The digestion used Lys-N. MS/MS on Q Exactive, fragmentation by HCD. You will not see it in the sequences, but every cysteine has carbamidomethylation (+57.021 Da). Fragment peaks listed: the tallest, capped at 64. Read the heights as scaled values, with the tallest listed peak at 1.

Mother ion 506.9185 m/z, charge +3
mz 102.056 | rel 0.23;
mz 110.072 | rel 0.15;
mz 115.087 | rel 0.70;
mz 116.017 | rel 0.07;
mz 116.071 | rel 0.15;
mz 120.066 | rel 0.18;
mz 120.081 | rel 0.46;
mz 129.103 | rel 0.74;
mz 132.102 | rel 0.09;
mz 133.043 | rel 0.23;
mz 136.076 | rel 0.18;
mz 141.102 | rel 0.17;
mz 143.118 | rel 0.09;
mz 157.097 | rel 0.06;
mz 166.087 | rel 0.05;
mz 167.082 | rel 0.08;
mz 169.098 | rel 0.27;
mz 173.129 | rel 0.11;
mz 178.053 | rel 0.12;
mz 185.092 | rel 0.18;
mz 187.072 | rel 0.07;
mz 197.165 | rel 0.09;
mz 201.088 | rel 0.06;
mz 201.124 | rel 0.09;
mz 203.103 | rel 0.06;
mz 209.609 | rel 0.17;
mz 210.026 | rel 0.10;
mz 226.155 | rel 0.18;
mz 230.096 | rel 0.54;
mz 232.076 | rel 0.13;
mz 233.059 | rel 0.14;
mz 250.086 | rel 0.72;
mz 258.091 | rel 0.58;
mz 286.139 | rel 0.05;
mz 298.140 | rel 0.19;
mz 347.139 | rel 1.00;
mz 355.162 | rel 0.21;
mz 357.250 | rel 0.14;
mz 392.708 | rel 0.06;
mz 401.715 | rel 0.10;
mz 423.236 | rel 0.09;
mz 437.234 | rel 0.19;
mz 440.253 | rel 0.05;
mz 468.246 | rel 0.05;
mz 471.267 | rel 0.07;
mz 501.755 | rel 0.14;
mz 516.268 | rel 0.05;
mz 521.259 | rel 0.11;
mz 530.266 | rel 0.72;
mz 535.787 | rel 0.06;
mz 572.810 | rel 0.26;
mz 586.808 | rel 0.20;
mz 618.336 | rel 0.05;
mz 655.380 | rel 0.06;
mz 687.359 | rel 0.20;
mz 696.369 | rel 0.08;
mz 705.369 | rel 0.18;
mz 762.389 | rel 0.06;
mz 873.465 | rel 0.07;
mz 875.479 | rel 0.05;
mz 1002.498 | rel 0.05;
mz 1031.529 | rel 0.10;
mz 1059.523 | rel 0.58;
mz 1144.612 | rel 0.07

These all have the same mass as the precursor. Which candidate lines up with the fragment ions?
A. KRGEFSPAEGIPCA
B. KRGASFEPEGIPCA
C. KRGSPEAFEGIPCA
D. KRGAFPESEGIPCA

A - KRGEFSPAEGIPCA. Matched b and y ions: 13 for A, 9 for B, 9 for C and 9 for D.

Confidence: near certain
Assigned peaks:
347.139: y3
250.086: y2
530.266: b10^2
1059.523: b10
120.081: imm. F
102.056: imm. E
133.043: imm. C(cam)
355.162: int. PAEG
687.359: b6-H2O
586.808: b11^2
298.140: int. PAE
437.234: b8^2
705.369: b6
501.755: b9^2
232.076: y2-H2O
521.259: b10-H2O^2
1031.529: a10
401.715: b7^2
471.267: b4
873.465: b8
392.708: b7-H2O^2
618.336: b5
468.246: int. PAEGI
1002.498: b9